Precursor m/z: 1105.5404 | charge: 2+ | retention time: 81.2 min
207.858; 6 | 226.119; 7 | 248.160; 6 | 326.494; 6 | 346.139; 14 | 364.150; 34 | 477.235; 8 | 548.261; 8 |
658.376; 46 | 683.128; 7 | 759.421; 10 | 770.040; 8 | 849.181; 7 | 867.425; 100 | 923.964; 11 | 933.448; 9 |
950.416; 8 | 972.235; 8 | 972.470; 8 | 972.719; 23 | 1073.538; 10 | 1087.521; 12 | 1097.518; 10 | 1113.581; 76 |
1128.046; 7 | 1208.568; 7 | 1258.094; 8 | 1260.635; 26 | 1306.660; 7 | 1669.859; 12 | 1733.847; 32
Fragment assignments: 248.160 -> y2+ +TK; 658.376 -> y6+; 759.421 -> y7+ +T; 1113.581 -> y11+; 1260.635 -> y12+ +F; 1733.847 -> y16+; 867.425 -> y16++; 923.964 -> y17++ +L; 364.150 -> b3+ +FSE; 477.235 -> b4+ +L; 950.416 -> b8+; 346.139 -> b3-H2O+; 1073.538 -> precursor-CH4SO++
Peptide: FSELPTQM[+15.9949]FPEGATPAEITK (0.90)
Modifications: oxidation on M8
Calculated mass: 2209.0613 Da
Mass error: +2.2 ppm
Species: Homo sapiens
Precursor neutral mass: 2209.066 Da
Order taken from the database: F1-E3, P5-M8, P10-A13, P15-I18, T19-K20

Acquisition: Taxonomy: Homo sapiens. Conditions of this sample: strain: U2OS; extract: His10-SUMO-2 conjugate purification (denaturing). Proteins were cut into peptides with trypsin. Method used for fragmentation: HCD.